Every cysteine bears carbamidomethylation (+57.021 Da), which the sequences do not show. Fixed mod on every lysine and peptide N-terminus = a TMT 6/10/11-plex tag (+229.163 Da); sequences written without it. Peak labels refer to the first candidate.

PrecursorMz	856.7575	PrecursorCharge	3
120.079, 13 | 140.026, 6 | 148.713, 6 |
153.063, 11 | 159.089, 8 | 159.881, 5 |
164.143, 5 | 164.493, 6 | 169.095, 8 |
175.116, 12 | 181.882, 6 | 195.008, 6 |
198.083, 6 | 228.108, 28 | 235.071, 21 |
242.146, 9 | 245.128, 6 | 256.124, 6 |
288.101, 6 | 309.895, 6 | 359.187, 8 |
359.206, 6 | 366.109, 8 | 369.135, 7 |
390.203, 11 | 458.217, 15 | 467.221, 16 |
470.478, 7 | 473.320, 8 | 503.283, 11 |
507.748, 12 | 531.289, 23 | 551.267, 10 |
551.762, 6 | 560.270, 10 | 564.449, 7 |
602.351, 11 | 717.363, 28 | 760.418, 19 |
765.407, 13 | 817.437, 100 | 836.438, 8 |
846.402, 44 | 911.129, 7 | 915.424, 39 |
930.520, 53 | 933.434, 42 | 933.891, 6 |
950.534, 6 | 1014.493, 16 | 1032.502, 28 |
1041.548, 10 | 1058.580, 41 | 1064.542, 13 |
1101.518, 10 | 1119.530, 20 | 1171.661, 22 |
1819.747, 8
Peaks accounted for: 159.089 imm(W), 175.116 y(1), 242.146 int LQ, 359.206 b(1), 366.109 int SMM[Oxidation], 390.203 y(4), 503.283 y(5), 531.289 b(3), 602.351 y(6), 717.363 b(4), 760.418 y(8), 817.437 y(9), 846.402 b(5), 915.424 b(6)-H2O, 930.520 y(10), 933.434 b(6), 1014.493 b(7)-H2O, 1032.502 b(7), 1041.548 y(11)-NH3, 1058.580 y(11), 1101.518 b(8)-H2O, 1119.530 b(8), 1171.661 y(12)
Sequence: EATWESVSMM[Oxidation]LQLGGTVIGSAR
Estimated probability: 50%
Other contenders: EATWESVSM[Oxidation]MLQLGGTVIGSAR (prob. 50%)
These differ only in where the modification sits.
Protein match: ATP-dependent 6-phosphofructokinase, muscle type (Pfkm, P47857); Protein positions: 67-88; Species: Mus musculus

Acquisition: Organism: Mus musculus. The peptides result from digestion with trypsin. Instrument: Orbitrap Exploris 240; fragmentation: HCD.